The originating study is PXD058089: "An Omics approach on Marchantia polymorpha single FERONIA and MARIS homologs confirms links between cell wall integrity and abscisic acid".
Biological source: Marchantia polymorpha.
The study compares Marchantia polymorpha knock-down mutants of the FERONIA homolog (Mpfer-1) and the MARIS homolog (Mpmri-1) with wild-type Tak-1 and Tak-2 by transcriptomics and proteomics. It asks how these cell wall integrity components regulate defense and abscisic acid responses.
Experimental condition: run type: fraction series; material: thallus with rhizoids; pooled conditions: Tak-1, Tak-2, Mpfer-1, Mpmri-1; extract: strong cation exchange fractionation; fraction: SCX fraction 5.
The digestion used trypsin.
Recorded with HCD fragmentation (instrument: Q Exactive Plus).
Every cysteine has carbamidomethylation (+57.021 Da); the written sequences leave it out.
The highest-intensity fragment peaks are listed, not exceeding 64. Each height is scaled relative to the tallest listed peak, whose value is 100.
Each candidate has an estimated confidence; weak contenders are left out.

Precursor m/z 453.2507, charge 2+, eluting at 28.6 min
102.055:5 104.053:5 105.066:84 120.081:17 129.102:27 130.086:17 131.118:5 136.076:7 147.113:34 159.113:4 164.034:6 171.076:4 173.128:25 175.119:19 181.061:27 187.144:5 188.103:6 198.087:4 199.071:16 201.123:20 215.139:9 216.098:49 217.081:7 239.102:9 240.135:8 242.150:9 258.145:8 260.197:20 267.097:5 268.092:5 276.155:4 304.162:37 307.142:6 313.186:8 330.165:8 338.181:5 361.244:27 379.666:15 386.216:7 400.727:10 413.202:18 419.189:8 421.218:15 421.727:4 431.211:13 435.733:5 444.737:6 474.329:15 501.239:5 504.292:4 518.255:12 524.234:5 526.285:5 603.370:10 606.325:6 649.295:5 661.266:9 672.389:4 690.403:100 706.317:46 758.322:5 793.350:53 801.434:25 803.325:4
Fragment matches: 102.06 -> imm(E); 129.10 -> y(1)-H2O; 130.09 -> y(1)-NH3; 147.11 -> y(1); 188.10 -> a(2); 198.09 -> b(2)-H2O; 199.07 -> b(2)-NH3; 216.10 -> b(2); 260.20 -> y(2); 330.17 -> int SEI; 361.24 -> y(3); 400.73 -> y(7)-H2O++; 431.21 -> int SEIT; 444.74 -> p-NH3++; 474.33 -> y(4); 603.37 -> y(5); 672.39 -> y(6)-H2O; 690.40 -> y(6); 801.43 -> y(7)-NH3
Proposed peptide: SQSEITLK (very high, 99%)
Modifications: none
Formula: C38H68N10O15
Share of listed intensity explained: 40%
Bond coverage: 6 of 7
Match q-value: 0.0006
Protein match: Uncharacterized protein (AXG93_1712s1150, A0A176VYW6)
Location: 708-715
Measured neutral mass: 904.487 Da
Residues whose order the peaks leave open: S1-Q2